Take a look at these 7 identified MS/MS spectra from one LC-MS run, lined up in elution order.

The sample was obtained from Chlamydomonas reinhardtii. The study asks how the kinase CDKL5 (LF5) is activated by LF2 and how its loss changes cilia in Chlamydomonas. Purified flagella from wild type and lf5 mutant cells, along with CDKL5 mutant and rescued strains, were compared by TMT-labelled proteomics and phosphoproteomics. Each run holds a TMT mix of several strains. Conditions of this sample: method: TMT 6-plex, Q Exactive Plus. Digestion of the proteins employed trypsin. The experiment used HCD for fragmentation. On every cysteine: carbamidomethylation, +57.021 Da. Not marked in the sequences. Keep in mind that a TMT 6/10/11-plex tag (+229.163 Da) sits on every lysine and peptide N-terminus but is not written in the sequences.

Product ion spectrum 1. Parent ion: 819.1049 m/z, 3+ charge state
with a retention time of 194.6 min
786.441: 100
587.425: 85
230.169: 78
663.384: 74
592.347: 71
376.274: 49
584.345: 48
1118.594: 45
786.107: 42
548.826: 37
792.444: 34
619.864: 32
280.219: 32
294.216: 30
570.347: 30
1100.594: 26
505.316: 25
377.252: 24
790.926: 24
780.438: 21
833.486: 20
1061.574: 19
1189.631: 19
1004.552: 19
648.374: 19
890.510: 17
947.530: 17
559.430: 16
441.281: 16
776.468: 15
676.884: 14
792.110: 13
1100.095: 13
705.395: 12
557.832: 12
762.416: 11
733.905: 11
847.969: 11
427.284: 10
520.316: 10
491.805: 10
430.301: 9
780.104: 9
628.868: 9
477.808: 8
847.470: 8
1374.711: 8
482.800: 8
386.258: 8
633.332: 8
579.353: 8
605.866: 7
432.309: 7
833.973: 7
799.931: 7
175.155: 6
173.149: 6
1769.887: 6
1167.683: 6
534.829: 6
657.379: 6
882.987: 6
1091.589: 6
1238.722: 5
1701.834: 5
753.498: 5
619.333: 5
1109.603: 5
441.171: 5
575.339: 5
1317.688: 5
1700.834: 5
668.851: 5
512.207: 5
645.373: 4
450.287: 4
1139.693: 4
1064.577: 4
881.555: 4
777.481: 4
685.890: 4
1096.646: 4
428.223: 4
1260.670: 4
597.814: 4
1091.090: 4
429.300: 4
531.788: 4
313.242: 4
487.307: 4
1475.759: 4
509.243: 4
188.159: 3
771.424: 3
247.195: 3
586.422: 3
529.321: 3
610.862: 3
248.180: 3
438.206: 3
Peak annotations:
| m/z | ion |
|---|---|
| 376.274 | y1 |
| 505.316 | y2 |
| 592.347 | y3 |
| 663.384 | y4 |
| 776.468 | y5 |
| 833.486 | y6 |
| 890.510 | y7 |
| 947.530 | y8 |
| 1004.552 | y9 |
| 1061.574 | y10 |
| 1118.594 | y11 |
| 1189.631 | y12 |
| 1260.670 | y13 |
| 1317.688 | y14 |
| 1374.711 | y15 |
| 1475.759 | y16 |
| 587.425 | b1 |
| 294.216 | b1^2 |
| 597.814 | b7^2 |
| 633.332 | b8^2 |
| 668.851 | b9^2 |
| 487.307 | y2-H2O |
| 645.373 | y4-H2O |
| 1769.887 | y19-H3PO4 |
| 753.498 | b3-H3PO4 |
| 377.252 | b3-H3PO4^2 |
| 881.555 | b4-H3PO4 |
| 441.281 | b4-H3PO4^2 |
| 491.805 | b5-H3PO4^2 |
| 531.788 | b5-H2O^2 |
| 520.316 | b6-H3PO4^2 |
| 1096.646 | b7-H3PO4 |
| 548.826 | b7-H3PO4^2 |
| 1167.683 | b8-H3PO4 |
| 584.345 | b8-H3PO4^2 |
| 1238.722 | b9-H3PO4 |
| 619.864 | b9-H3PO4^2 |
| 648.374 | b10-H3PO4^2 |
| 676.884 | b11-H3PO4^2 |
| 705.395 | b12-H3PO4^2 |
| 733.905 | b13-H3PO4^2 |
| 762.416 | b14-H3PO4^2 |
| 790.926 | b15-H3PO4^2 |
| 847.470 | b16-H3PO4^2 |
| 882.987 | b17-H3PO4^2 |
| 559.430 | a1 |
| 786.107 | prec-H3PO4^3 |
| 230.169 | whole tag |
| 786.441 | prec-H3PO4^3 13C |
| 847.969 | b16-H3PO4^2 13C |
Call: KPS[Phospho]QTGGAAGGGGGGLASEK at M+1
Reliability: highly likely, 95%

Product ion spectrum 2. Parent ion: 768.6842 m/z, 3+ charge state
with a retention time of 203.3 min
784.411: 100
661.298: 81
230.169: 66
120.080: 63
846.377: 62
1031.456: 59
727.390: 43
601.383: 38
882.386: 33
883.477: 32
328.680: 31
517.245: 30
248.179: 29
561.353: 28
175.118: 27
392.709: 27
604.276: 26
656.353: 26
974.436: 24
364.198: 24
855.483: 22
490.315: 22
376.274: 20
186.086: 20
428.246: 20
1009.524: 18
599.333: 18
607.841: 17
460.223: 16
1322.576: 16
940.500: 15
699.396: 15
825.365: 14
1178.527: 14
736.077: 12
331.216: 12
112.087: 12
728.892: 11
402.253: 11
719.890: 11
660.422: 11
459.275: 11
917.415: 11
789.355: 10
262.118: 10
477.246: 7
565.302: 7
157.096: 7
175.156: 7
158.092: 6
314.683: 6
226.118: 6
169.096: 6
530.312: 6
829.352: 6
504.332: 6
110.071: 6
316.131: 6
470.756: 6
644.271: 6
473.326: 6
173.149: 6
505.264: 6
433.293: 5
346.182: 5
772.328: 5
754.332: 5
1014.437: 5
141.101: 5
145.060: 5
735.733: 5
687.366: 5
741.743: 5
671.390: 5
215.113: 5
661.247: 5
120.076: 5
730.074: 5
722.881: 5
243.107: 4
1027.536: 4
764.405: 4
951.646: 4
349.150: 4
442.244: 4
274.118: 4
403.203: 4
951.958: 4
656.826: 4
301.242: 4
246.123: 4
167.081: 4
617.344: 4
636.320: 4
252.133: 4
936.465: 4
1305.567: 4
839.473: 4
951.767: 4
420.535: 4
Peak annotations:
| m/z | ion |
|---|---|
| 175.118 | y1 |
| 346.182 | y4 |
| 403.203 | y5 |
| 460.223 | y6 |
| 517.245 | y7 |
| 604.276 | y8 |
| 661.298 | y9 |
| 789.355 | y10 |
| 846.377 | y11 |
| 917.415 | y12 |
| 974.436 | y13 |
| 1031.456 | y14 |
| 1178.527 | y15 |
| 1322.576 | y17 |
| 331.216 | b1 |
| 402.253 | b2 |
| 459.275 | b3 |
| 530.312 | b4 |
| 754.332 | b6 |
| 825.365 | b7 |
| 882.386 | b8 |
| 158.092 | y1-NH3 |
| 215.113 | y2-NH3 |
| 644.271 | y9-NH3 |
| 772.328 | y10-NH3 |
| 829.352 | y11-NH3 |
| 1014.437 | y14-NH3 |
| 599.333 | b5-H3PO4 |
| 656.353 | b6-H3PO4 |
| 727.390 | b7-H3PO4 |
| 784.411 | b8-H3PO4 |
| 883.477 | b9-H3PO4 |
| 940.500 | b10-H3PO4 |
| 1027.536 | b11-H3PO4 |
| 145.060 | GS internal |
| 157.096 | GV internal |
| 186.086 | GQ internal |
| 243.107 | GQG internal |
| 262.118 | FGG internal |
| 349.150 | GSFG internal |
| 112.087 | imm R-NH3 |
| 120.080 | imm F |
| 230.169 | whole tag |
Call: TAGAS[Phospho]GAGVGSFGGAGQGSGGGGGGR at M+1
Reliability: almost certain, 99%

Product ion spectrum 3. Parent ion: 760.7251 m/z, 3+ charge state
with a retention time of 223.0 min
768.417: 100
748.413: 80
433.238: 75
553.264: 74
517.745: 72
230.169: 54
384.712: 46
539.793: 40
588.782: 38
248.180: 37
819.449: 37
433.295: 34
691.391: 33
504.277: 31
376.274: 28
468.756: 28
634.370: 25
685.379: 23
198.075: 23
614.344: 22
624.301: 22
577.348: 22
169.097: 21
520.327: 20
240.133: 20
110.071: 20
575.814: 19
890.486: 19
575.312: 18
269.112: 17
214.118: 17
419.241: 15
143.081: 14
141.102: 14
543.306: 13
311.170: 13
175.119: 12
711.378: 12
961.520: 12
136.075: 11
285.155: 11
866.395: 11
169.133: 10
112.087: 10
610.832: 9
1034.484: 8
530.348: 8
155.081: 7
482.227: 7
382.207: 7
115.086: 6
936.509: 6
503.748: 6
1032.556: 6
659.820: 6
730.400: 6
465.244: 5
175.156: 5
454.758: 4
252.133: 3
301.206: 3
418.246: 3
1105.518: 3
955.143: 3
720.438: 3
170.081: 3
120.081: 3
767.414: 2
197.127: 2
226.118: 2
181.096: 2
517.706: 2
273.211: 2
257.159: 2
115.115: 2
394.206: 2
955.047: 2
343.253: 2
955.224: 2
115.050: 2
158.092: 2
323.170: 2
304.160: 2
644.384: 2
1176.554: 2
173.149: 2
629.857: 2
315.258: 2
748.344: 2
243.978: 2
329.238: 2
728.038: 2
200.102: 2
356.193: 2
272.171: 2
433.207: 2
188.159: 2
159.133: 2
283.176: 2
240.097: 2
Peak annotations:
| m/z | ion |
|---|---|
| 376.274 | y1 |
| 433.295 | y2 |
| 520.327 | y3 |
| 577.348 | y4 |
| 634.370 | y5 |
| 691.391 | y6 |
| 748.413 | y7 |
| 819.449 | y8 |
| 890.486 | y9 |
| 961.520 | y10 |
| 1032.556 | y11 |
| 301.206 | b1 |
| 543.306 | b5 |
| 614.344 | b6 |
| 685.379 | b7 |
| 866.395 | b8 |
| 1034.484 | b10 |
| 1105.518 | b11 |
| 1176.554 | b12 |
| 730.400 | y7-H2O |
| 768.417 | b8-H3PO4 |
| 936.509 | b10-H3PO4 |
| 273.211 | a1 |
| 200.102 | GAA internal |
| 214.118 | AAA internal |
| 240.133 | PAA internal |
| 285.155 | AAAA internal |
| 311.170 | PAAA internal |
| 382.207 | PAAAA internal |
| 230.169 | whole tag |
Call: AGGGAAAT[Phospho]PAAAAAAAAGGGGSGK at M+1
Reliability: almost certain, 99%

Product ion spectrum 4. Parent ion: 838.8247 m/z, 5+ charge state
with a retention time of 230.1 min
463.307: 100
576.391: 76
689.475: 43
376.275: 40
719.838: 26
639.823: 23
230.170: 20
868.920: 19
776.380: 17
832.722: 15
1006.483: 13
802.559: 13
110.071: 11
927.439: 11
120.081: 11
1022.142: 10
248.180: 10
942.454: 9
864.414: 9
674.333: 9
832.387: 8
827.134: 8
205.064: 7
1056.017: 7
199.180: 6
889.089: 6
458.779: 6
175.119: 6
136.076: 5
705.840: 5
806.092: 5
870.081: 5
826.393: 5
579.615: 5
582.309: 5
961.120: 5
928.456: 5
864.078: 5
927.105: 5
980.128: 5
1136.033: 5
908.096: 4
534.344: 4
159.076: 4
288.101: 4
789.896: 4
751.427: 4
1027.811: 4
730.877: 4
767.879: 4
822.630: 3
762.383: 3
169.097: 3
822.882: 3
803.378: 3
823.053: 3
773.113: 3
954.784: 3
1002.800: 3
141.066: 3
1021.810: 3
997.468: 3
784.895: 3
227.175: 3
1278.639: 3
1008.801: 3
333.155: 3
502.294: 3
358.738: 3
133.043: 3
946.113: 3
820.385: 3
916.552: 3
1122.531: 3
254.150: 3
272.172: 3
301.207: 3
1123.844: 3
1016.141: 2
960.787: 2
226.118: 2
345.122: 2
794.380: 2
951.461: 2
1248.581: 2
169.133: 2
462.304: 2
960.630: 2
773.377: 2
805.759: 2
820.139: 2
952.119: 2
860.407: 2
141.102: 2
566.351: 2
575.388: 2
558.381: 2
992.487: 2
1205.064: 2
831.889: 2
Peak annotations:
| m/z | ion |
|---|---|
| 376.275 | y1 |
| 463.307 | y2 |
| 576.391 | y3 |
| 689.475 | y4 |
| 802.559 | y5 |
| 960.630 | y7 |
| 358.738 | b2^2 |
| 916.552 | b4 |
| 458.779 | b4^2 |
| 502.294 | b5^2 |
| 582.309 | b6^2 |
| 1278.639 | b7 |
| 639.823 | b7^2 |
| 719.838 | b8^2 |
| 776.380 | b9^2 |
| 868.920 | b11^2 |
| 942.454 | b12^2 |
| 1006.483 | b13^2 |
| 1056.017 | b14^2 |
| 1136.033 | b15^2 |
| 803.378 | b16^3 |
| 832.387 | b17^3 |
| 870.081 | b18^3 |
| 889.089 | b19^3 |
| 908.096 | b20^3 |
| 927.105 | b21^3 |
| 960.787 | b22^3 |
| 1008.801 | b24^3 |
| 1027.811 | b25^3 |
| 558.381 | y3-H2O |
| 831.889 | b10-NH3^2 |
| 860.407 | b11-NH3^2 |
| 141.066 | GT-H2O internal |
| 159.076 | GT internal |
| 199.180 | LL-CO internal |
| 205.064 | GM[Oxidation] internal |
| 227.175 | LL internal |
| 333.155 | QGF internal |
| 110.071 | imm H |
| 120.081 | imm F |
| 133.043 | imm C(cam) |
| 230.170 | whole tag |
| 832.722 | b17^3 13C |
| 927.439 | b21^3 13C |
| 961.120 | b22^3 13C |
Call: KEAESCDCLQGFQVCHSLGGGTGSGM[Oxidation]GTLLISK at M+2
Reliability: almost certain, 98%

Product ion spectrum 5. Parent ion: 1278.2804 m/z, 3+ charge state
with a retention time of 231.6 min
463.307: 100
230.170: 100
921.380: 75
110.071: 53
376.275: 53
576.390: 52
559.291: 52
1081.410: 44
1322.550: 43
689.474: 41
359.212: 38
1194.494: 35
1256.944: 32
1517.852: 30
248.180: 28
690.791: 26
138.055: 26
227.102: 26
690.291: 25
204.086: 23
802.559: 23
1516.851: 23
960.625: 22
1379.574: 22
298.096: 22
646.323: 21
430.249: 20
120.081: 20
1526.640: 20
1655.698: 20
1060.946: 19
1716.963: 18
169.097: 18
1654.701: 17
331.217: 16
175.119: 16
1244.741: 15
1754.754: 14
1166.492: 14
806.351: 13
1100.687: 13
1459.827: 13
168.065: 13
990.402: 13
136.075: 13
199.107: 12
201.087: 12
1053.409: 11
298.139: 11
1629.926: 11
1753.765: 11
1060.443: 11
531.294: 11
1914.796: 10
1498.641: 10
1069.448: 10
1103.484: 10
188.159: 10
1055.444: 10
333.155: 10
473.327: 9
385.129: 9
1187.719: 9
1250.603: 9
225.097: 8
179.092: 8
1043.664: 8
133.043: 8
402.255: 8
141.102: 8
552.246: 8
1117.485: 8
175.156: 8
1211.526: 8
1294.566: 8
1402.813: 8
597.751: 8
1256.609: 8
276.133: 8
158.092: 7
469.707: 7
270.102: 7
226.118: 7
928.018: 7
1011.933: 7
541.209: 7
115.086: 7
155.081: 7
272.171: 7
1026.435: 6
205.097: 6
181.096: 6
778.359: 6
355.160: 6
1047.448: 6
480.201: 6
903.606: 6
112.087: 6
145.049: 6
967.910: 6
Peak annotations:
| m/z | ion |
|---|---|
| 376.275 | y1 |
| 463.307 | y2 |
| 576.390 | y3 |
| 689.474 | y4 |
| 802.559 | y5 |
| 903.606 | y6 |
| 960.625 | y7 |
| 359.212 | b1 |
| 430.249 | b2 |
| 559.291 | b3 |
| 646.323 | b4 |
| 806.351 | b5 |
| 921.380 | b6 |
| 1081.410 | b7 |
| 1194.494 | b8 |
| 1322.550 | b9 |
| 1379.574 | b10 |
| 1526.640 | b11 |
| 1654.701 | b12 |
| 1753.765 | b13 |
| 1069.448 | b16^2 |
| 1211.526 | b20^2 |
| 1043.664 | y8-CH4SO |
| 1100.687 | y9-CH4SO |
| 1187.719 | y10-CH4SO |
| 1244.741 | y11-CH4SO |
| 1402.813 | y13-CH4SO |
| 1459.827 | y14-CH4SO |
| 1516.851 | y15-CH4SO |
| 1629.926 | y16-CH4SO |
| 1716.963 | y17-CH4SO |
| 1060.443 | b16-H2O^2 |
| 1117.485 | b17-NH3^2 |
| 331.217 | a1 |
| 402.255 | a2 |
| 531.294 | a3 |
| 778.359 | a5 |
| 1053.409 | a7 |
| 1166.492 | a8 |
| 1498.641 | a11 |
| 201.087 | AE internal |
| 205.097 | GF internal |
| 225.097 | HS internal |
| 270.102 | CH-CO internal |
| 276.133 | FQ internal |
| 298.096 | CH internal |
| 333.155 | QGF internal |
| 385.129 | CHS internal |
| 110.071 | imm H |
| 120.081 | imm F |
| 133.043 | imm C(cam) |
| 230.170 | whole tag |
| 1060.946 | b16-H2O^2 13C |
| 1517.852 | y15-CH4SO 13C |
| 1655.698 | b12 13C |
| 1754.754 | b13 13C |
Call: EAESCDCLQGFQVCHSLGGGTGSGM[Oxidation]GTLLISK at M+2
Reliability: almost certain, 99%

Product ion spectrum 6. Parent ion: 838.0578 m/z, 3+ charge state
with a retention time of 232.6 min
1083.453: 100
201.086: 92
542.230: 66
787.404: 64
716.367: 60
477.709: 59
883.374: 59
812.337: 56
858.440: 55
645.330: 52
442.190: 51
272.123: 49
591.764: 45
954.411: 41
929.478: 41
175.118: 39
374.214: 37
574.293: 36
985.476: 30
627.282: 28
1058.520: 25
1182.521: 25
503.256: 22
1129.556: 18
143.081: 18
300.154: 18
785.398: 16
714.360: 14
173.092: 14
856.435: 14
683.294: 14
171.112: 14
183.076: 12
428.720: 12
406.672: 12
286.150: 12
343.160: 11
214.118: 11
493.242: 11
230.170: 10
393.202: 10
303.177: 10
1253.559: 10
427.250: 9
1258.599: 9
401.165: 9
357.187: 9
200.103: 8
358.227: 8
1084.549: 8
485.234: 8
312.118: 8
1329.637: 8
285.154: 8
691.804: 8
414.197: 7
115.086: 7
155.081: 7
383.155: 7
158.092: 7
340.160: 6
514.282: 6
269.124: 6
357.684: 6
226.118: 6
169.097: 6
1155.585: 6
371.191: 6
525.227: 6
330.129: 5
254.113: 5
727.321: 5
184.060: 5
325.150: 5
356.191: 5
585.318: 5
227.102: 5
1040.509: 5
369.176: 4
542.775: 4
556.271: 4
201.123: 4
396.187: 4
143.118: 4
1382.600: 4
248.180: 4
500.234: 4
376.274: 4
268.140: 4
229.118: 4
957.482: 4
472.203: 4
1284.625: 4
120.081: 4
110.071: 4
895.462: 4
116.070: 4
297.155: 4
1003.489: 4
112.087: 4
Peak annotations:
| m/z | ion |
|---|---|
| 175.118 | y1 |
| 303.177 | y2 |
| 374.214 | y3 |
| 503.256 | y4 |
| 574.293 | y5 |
| 645.330 | y6 |
| 716.367 | y7 |
| 787.404 | y8 |
| 858.440 | y9 |
| 929.478 | y10 |
| 1058.520 | y11 |
| 1129.556 | y12 |
| 1258.599 | y13 |
| 1329.637 | y14 |
| 358.227 | b1 |
| 525.227 | b2 |
| 683.294 | b4 |
| 812.337 | b5 |
| 883.374 | b6 |
| 954.411 | b7 |
| 1083.453 | b8 |
| 1182.521 | b9 |
| 1253.559 | b10 |
| 1382.600 | b11 |
| 158.092 | y1-NH3 |
| 286.150 | y2-NH3 |
| 357.187 | y3-NH3 |
| 1040.509 | y11-H2O |
| 556.271 | y12-H2O^2 |
| 427.250 | b2-H3PO4 |
| 514.282 | b3-H3PO4 |
| 585.318 | b4-H3PO4 |
| 714.360 | b5-H3PO4 |
| 785.398 | b6-H3PO4 |
| 856.435 | b7-H3PO4 |
| 985.476 | b8-H3PO4 |
| 1084.549 | b9-H3PO4 |
| 1155.585 | b10-H3PO4 |
| 1284.625 | b11-H3PO4 |
| 115.086 | AA-CO internal |
| 143.081 | AA internal |
| 143.118 | VA-CO internal |
| 171.112 | VA internal |
| 173.092 | AE-CO internal |
| 183.076 | AE-H2O internal |
| 200.103 | AQ internal |
| 201.086 | AE internal |
| 201.123 | EV-CO internal |
| 214.118 | AAA internal |
| 229.118 | EV internal |
| 254.113 | AEA-H2O internal |
| 272.123 | AEA internal |
| 285.154 | AAAA internal |
| 300.154 | AEV internal |
| 312.118 | EAE-H2O internal |
| 330.129 | EAE internal |
| 343.160 | AEAA internal |
| 371.191 | AAEV internal |
| 401.165 | EAAE internal |
| 112.087 | imm R-NH3 |
| 230.170 | whole tag |
Call: QS[Phospho]SAEAAEVAEAEAAAAAAEAQR at M+1
Reliability: highly likely, 95%
Next best: QSS[Phospho]AEAAEVAEAEAAAAAAEAQR at M+1 (less likely, 5%)

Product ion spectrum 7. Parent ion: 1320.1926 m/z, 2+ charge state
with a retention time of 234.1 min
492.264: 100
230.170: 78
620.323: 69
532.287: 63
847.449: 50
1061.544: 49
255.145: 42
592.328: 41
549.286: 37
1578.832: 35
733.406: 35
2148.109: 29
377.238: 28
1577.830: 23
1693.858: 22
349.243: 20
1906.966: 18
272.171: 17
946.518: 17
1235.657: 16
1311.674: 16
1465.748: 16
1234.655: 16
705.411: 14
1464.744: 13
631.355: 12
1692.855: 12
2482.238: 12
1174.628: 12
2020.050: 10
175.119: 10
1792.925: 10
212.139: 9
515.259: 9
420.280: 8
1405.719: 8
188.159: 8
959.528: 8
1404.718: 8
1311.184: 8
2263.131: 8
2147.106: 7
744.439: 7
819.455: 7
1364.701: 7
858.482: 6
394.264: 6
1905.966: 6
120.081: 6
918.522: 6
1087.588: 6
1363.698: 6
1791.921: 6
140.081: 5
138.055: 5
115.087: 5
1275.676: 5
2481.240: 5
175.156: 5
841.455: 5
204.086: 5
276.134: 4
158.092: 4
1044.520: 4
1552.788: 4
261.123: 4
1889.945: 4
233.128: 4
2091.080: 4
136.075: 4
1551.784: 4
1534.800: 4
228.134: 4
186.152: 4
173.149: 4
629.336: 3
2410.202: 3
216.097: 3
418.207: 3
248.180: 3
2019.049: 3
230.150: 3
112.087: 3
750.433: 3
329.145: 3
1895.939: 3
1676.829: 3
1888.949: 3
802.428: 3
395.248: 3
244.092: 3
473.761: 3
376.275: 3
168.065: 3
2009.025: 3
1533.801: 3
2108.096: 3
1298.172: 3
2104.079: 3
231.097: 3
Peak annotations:
| m/z | ion |
|---|---|
| 175.119 | y1 |
| 272.171 | y2 |
| 532.287 | y4 |
| 631.355 | y5 |
| 744.439 | y6 |
| 858.482 | y7 |
| 959.528 | y8 |
| 1087.588 | y9 |
| 1234.655 | y10 |
| 1363.698 | y11 |
| 1464.744 | y12 |
| 1577.830 | y13 |
| 1692.855 | y14 |
| 1791.921 | y15 |
| 1905.966 | y16 |
| 2019.049 | y17 |
| 2147.106 | y19 |
| 377.238 | b1 |
| 492.264 | b2 |
| 549.286 | b3 |
| 620.323 | b4 |
| 733.406 | b5 |
| 847.449 | b6 |
| 946.518 | b7 |
| 1061.544 | b8 |
| 1174.628 | b9 |
| 1275.676 | b10 |
| 1404.718 | b11 |
| 1551.784 | b12 |
| 158.092 | y1-NH3 |
| 255.145 | y2-NH3 |
| 418.207 | y3-NH3 |
| 515.259 | y4-NH3 |
| 841.455 | y7-NH3 |
| 1888.949 | y16-NH3 |
| 1044.520 | b8-NH3 |
| 349.243 | a1 |
| 592.328 | a4 |
| 705.411 | a5 |
| 819.455 | a6 |
| 918.522 | a7 |
| 1311.184 | prec-NH3^2 |
| 216.097 | TN internal |
| 228.134 | LN internal |
| 231.097 | TE internal |
| 233.128 | PY-CO internal |
| 244.092 | DGA internal |
| 261.123 | PY internal |
| 276.134 | FQ internal |
| 329.145 | NVD internal |
| 112.087 | imm R-NH3 |
| 120.081 | imm F |
| 136.075 | imm Y |
| 230.170 | whole tag |
| 1235.657 | y10 13C |
| 1364.701 | y11 13C |
| 1405.719 | b11 13C |
| 1465.748 | y12 13C |
| 1552.788 | b12 13C |
| 1578.832 | y13 13C |
| 1693.858 | y14 13C |
| 1792.925 | y15 13C |
| 1889.945 | y16-NH3 13C |
| 1906.966 | y16 13C |
| 2020.050 | y17 13C |
| 2148.109 | y19 13C |
Call: FDGALNVDITEFQTNLVPYPR at M+1
Reliability: almost certain, 99%